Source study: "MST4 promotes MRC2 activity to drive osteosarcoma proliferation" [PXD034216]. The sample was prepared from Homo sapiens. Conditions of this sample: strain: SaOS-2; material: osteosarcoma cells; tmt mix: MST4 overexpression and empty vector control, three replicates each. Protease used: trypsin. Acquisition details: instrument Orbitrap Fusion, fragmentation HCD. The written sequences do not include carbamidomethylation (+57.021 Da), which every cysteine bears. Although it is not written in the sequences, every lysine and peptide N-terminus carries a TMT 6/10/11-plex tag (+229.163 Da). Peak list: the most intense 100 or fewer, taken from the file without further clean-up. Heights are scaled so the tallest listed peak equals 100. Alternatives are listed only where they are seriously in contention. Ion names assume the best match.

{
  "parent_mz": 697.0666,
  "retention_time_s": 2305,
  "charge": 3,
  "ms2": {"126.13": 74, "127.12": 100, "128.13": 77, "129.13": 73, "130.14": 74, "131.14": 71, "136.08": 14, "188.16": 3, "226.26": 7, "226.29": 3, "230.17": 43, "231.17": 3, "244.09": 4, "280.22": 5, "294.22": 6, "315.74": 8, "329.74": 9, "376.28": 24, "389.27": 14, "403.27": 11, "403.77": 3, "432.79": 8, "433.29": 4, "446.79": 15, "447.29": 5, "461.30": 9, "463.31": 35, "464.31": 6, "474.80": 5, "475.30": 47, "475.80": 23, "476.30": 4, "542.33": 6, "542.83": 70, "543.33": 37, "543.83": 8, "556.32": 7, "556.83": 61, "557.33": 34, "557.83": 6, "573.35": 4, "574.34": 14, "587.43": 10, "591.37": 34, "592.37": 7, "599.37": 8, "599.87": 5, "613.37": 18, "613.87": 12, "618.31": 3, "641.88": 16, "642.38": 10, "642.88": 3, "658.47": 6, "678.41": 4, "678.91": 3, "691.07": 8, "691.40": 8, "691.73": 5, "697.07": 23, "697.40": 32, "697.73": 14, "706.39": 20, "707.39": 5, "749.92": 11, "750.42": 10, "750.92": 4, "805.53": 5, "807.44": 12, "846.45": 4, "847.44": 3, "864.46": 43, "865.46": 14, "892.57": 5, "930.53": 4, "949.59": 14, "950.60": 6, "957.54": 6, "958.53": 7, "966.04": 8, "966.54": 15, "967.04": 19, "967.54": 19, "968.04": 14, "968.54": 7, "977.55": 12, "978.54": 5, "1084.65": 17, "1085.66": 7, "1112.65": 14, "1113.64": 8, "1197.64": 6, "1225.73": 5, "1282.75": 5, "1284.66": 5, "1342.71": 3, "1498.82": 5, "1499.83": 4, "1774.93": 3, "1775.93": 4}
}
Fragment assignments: 376.28 is y1 +K; 463.31 is y2 +S; 591.37 is y3 +Q; 706.39 is y4 +D; 807.44 is y5 +T; 864.46 is y6 +G; 977.55 is y7 +L; 1197.64 is y9 +GY; 1284.66 is y10 +S; 587.43 is b1 +K; 294.22 is b1^2+; 658.47 is b2 +A; 329.74 is b2^2+; 805.53 is b3 +F; 403.27 is b3^2+; 892.57 is b4 +S; 446.79 is b4^2+; 949.59 is b5 +G; 475.30 is b5^2+; 1112.65 is b6 +Y; 556.83 is b6^2+; 1225.73 is b7 +L; 613.37 is b7^2+; 1282.75 is b8 +G; 641.88 is b8^2+; 1498.82 is b10 +TD; 749.92 is b10^2+; 573.35 is y3-H2O; 574.34 is y3-NH3; 846.45 is y6-H2O; 847.44 is y6-NH3; 1084.65 is a6; 691.07 is parent-H2O^3+; 697.07 is parent^3+; 244.09 is int(DQ); 136.08 is Y immonium; 230.17 is whole tag; 126.13 is reporter ion; 127.12 is reporter ion; 128.13 is reporter ion; 129.13 is reporter ion; 130.14 is reporter ion; 131.14 is reporter ion; 231.17 is whole tag M+1; 403.77 is b3^2+ M+1; 447.29 is b4^2+ M+1; 464.31 is y2 M+1; 475.80 is b5^2+ M+1; 476.30 is b5^2+ M+2; 557.33 is b6^2+ M+1; 557.83 is b6^2+ M+2; 592.37 is y3 M+1; 613.87 is b7^2+ M+1; 642.38 is b8^2+ M+1; 642.88 is b8^2+ M+2; 691.40 is parent-H2O^3+ M+1; 691.73 is parent-H2O^3+ M+2; 697.40 is parent^3+ M+1; 697.73 is parent^3+ M+2; 707.39 is y4 M+1; 750.42 is b10^2+ M+1; 750.92 is b10^2+ M+2; 865.46 is y6 M+1; 978.54 is y7 M+1; 1085.66 is a6 M+1; 1113.64 is b6 M+1; 1499.83 is b10 M+1
Shortlist:
* KAFSGYLGTDQSK, probability 99%
Modified residues: only the fixed ones
Theoretical neutral mass: 2088.1824 Da
Precursor mass error: -2.1 ppm
Matched intensity: 79%
Bonds covered: 12 of 12
Taxon: Homo sapiens
Measured neutral mass: 2088.178 Da